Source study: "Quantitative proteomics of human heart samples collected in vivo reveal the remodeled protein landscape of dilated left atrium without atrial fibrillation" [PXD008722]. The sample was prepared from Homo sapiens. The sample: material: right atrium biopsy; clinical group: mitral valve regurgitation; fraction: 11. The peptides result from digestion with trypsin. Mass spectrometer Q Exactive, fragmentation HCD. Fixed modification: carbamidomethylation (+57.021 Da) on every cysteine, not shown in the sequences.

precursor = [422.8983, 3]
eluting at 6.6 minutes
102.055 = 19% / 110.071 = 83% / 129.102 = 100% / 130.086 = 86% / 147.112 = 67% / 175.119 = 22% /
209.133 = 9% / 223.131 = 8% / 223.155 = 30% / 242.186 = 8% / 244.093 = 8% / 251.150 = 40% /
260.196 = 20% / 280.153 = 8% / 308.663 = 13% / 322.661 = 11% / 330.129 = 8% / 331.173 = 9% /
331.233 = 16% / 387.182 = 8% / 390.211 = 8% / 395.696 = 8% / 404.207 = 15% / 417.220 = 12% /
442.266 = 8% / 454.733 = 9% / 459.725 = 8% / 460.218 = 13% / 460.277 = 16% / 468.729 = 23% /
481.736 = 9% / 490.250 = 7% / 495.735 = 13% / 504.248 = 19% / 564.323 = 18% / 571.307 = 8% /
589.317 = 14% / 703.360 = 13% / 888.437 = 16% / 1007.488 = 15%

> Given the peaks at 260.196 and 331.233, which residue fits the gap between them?
For a gap of 71.037, the match is alanine (A), with residue mass 71.037.

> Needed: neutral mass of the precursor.
1265.673 Da, which is the difference m/z − 1.00728 multiplied by 3.

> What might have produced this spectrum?
HLKGQNEEALK
Reliability: firm
Could also be: nothing close

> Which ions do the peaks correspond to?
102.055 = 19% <Imm-E> / 110.071 = 83% <Imm-H> / 129.102 = 100% <y1-H2O> / 130.086 = 86% <y1-NH3> / 147.112 = 67% <y1> / 175.119 = 22% <none> /
209.133 = 9% <none> / 223.131 = 8% <none> / 223.155 = 30% <a2> / 242.186 = 8% <y2-H2O> / 244.093 = 8% <internal NE> / 251.150 = 40% <b2> /
260.196 = 20% <y2> / 280.153 = 8% <none> / 308.663 = 13% <none> / 322.661 = 11% <none> / 330.129 = 8% <internal EEA> / 331.173 = 9% <b6-NH3²⁺> /
331.233 = 16% <y3> / 387.182 = 8% <none> / 390.211 = 8% <none> / 395.696 = 8% <b7-NH3²⁺> / 404.207 = 15% <b7²⁺> / 417.220 = 12% <precursor-NH3³⁺> /
442.266 = 8% <y4-H2O> / 454.733 = 9% <none> / 459.725 = 8% <b8-H2O²⁺> / 460.218 = 13% <b8-NH3²⁺> / 460.277 = 16% <y4> / 468.729 = 23% <b8²⁺> /
481.736 = 9% <none> / 490.250 = 7% <none> / 495.735 = 13% <b9-NH3²⁺> / 504.248 = 19% <b9²⁺> / 564.323 = 18% <b5> / 571.307 = 8% <y5-H2O> /
589.317 = 14% <y5> / 703.360 = 13% <y6> / 888.437 = 16% <y8> / 1007.488 = 15% <b9>

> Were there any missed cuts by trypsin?
The count is 1, after K3.

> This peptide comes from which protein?
Antiviral innate immune response effector IFIT1 (IFIT1, P09914), residues 63 to 73.

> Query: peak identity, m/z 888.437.
What appears at m/z 888.437 is y8, namely the last 8 residues (GQNEEALK), charge 1+.

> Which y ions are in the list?
y1, y2, y3, y4, y5, y6 and y8.